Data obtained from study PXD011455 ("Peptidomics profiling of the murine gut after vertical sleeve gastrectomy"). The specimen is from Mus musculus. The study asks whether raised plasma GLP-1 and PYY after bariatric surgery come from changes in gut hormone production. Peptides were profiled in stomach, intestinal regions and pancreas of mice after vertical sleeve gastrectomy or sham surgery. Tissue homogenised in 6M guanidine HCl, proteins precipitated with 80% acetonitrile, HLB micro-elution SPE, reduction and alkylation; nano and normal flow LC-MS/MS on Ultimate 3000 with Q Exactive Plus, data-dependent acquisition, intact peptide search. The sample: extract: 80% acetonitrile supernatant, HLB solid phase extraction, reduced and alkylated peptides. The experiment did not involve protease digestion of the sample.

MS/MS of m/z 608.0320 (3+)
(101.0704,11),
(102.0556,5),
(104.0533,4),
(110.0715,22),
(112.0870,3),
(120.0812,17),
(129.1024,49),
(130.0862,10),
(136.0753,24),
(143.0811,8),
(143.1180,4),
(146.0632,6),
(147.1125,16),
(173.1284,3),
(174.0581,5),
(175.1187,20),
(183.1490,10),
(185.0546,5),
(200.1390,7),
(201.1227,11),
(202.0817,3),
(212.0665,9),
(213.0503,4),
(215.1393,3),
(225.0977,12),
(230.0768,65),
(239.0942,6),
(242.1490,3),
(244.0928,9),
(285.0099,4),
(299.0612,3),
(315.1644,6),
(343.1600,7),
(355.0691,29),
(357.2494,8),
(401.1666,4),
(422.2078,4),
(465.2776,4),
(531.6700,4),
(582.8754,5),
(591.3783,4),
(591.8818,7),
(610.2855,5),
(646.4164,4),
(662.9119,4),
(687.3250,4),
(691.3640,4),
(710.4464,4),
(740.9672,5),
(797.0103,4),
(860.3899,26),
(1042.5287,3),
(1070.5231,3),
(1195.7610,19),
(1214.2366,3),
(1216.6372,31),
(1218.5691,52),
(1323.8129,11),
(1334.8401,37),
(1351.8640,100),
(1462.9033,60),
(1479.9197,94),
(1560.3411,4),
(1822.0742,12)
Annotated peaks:
y1	175.1187
y10++	591.3783
y12	1351.8640
y13	1479.9197
y14++	797.0103
y14+++	531.6700
b2	230.0768
b3	343.1600
y12-NH3	1334.8401
y13-NH3	1462.9033
b2-H2O	212.0665
b2-NH3	213.0503
a2	202.0817
a3	315.1644
precursor	1822.0742
IT internal	215.1393
IQ internal	242.1490
Imm-Q	101.0704
Imm-R-NH3	112.0870
Best hit: DNIQGITKPAIRRLAR
Estimated probability: 90%
Next best: none close
Modified residues: none
Backbone bonds with an ion: 5 of 15
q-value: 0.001
Protein match: Histone H4 (H4c1, P62806)
Location: 25-40
Neutral mass: 1821.074 Da
Order taken from the database: D1-N2, G5-I6, T7-A15